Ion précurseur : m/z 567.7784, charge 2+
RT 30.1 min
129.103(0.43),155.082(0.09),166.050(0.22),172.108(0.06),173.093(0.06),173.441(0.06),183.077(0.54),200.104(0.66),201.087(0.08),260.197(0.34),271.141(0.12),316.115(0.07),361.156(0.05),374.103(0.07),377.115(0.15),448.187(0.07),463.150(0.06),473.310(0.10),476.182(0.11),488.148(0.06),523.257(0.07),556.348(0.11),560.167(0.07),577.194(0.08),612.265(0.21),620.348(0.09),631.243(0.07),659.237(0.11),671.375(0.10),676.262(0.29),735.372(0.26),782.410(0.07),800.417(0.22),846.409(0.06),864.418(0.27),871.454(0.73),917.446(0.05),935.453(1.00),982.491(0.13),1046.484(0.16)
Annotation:
y2: 260.197
y4: 473.310
y5: 620.348
y6: 735.372
y7: 864.418
y8: 935.453
b2: 200.104
b3: 271.141
y5-64: 556.348
y6-64: 671.375
y7-64: 800.417
y7-18: 846.409
y8-64: 871.454
y8-18: 917.446
y9-17: 1046.484
y9-18^2+: 523.257
b2-17: 183.077
a2: 172.108
internal AE-28: 173.093
internal AE: 201.087
internal AED: 316.115
internal M[+15.9949]NV: 361.156
internal DM[+15.9949]N: 377.115
internal AEDM[+15.9949]: 463.150
internal DM[+15.9949]NV: 476.182
Putative IDs: {"AQAEDM[+15.9949]NVKL": "99%"}
Modifications: oxidation on M6
Intensity explained: 73%
Bonds covered: 6 of 9
Protein: Mitotic deacetylase-associated SANT domain protein (MIDEAS, Q6PJG2)
Observed mass: 1133.542 Da
Order not fixed by the main ion series: A1-Q2, N7-V8, K9-L10

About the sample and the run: Taxon: Homo sapiens. Digestion protocol: none (no protease). These spectra were measured on Orbitrap Fusion.